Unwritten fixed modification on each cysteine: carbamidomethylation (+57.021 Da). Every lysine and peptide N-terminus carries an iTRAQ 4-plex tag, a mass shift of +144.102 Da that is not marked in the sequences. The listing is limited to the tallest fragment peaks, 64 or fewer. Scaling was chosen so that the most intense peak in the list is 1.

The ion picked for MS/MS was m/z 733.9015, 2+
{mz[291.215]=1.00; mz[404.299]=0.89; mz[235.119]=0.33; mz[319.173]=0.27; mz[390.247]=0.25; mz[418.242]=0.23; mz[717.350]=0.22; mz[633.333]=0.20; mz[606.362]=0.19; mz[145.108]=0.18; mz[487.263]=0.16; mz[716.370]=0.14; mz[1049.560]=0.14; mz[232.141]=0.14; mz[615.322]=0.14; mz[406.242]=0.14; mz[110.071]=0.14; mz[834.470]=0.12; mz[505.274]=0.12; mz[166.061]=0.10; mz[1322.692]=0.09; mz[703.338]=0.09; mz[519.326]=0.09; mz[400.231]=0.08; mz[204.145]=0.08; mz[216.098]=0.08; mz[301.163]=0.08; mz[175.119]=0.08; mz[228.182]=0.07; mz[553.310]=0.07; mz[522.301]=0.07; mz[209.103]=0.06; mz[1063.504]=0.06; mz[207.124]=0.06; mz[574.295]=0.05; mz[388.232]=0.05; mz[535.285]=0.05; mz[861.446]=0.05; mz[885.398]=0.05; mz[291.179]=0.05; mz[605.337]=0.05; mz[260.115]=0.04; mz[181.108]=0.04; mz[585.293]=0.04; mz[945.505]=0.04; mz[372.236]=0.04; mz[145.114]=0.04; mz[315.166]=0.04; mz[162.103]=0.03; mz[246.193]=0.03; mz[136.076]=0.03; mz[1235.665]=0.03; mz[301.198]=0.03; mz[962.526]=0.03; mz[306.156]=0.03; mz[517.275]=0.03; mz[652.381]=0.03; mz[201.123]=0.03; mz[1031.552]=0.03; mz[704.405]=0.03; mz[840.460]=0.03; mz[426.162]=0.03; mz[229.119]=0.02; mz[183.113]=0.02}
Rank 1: SSVSQVESDLK
Confidence: 0.99
Modifications: only the fixed ones; Calculated monoisotopic mass: 1465.7868 Da; Error: +1.1 ppm; Cleavages seen: 9 of 10; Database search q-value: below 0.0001; Protein: Cytoskeleton-associated protein 4 (Ckap4, Q8BMK4); Position in protein: 514-524; Species: Mus musculus; Precursor neutral mass: 1465.788 Da; Order taken from the database: V6-E7
Assignments:
291.22 y(1)
404.30 y(2)
319.17 b(2)
390.25 a(3)
418.24 b(3)
633.33 b(5)
606.36 y(4)
145.11 tag ion
487.26 b(4)-H2O
1049.56 y(8)
232.14 b(1)
615.32 b(5)-H2O
834.47 y(6)
505.27 b(4)
519.33 y(3)
400.23 b(3)-H2O
204.15 a(1)
216.10 internal SQ
301.16 b(2)-H2O
1063.50 b(9)
861.45 b(7)
291.18 a(2)
605.34 a(5)
945.51 y(7)-NH3
315.17 internal VSQ
1235.67 y(10)
962.53 y(7)
201.12 internal VE-CO
1031.55 y(8)-H2O
229.12 internal VE

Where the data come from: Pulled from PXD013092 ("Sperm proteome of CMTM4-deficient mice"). Origin (species): Mus musculus. The sample: material: sperm; itraq mix: Cmtm4 knockout and wild type. Digested with trypsin. Instrument | Q Exactive.